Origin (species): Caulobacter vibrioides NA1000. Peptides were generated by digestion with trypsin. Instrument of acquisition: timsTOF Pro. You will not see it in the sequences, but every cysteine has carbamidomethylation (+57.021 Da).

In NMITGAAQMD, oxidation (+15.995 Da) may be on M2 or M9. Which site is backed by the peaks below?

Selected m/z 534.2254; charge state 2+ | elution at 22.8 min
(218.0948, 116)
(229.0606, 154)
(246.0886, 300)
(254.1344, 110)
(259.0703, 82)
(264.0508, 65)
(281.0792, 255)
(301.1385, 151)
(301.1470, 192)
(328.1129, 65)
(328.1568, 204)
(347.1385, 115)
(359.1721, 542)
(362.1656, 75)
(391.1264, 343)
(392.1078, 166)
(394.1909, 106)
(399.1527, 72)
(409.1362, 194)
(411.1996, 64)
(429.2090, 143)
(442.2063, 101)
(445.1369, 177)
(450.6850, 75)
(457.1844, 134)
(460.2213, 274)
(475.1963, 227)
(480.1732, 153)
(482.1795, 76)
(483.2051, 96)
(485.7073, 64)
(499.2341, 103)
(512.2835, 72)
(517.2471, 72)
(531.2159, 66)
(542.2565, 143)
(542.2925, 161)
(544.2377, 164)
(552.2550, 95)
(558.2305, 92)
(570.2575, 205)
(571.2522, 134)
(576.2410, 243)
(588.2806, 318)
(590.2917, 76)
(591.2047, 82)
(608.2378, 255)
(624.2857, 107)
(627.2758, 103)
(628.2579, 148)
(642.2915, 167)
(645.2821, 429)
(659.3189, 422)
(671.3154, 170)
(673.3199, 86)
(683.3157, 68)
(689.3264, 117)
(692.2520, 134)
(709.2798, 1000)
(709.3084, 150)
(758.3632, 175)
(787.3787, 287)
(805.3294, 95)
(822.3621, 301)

What is seen for b3 at 359.1721, b7 at 659.3189 and y7 at 709.2798 fits M9 and does not fit M2. The residue carrying it is M9: NMITGAAQM(+15.99)D.

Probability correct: 99%
Explained peaks: y7 at 709.2798, b3 at 359.1721, y7-64 at 645.2821, b7 at 659.3189, y3-18 at 391.1264, b6 at 588.2806, y8 at 822.3621, b2 at 246.0886, b8 at 787.3787, b4 at 460.2213, y2 at 281.0792, y6 at 608.2378, y3 at 409.1362, int(TGAA) at 301.1470, y8-64 at 758.3632, b7-17 at 642.2915, y3-17 at 392.1078, y6-64 at 544.2377, b2-17 at 229.0606, y4 at 480.1732, b6-17 at 571.2522, y7-17 at 692.2520, a2 at 218.0948, int(AQM(+15.99)) at 347.1385, b5-18 at 499.2341, b4-18 at 442.2063, y8-17 at 805.3294, y6-17 at 591.2047, b5 at 517.2471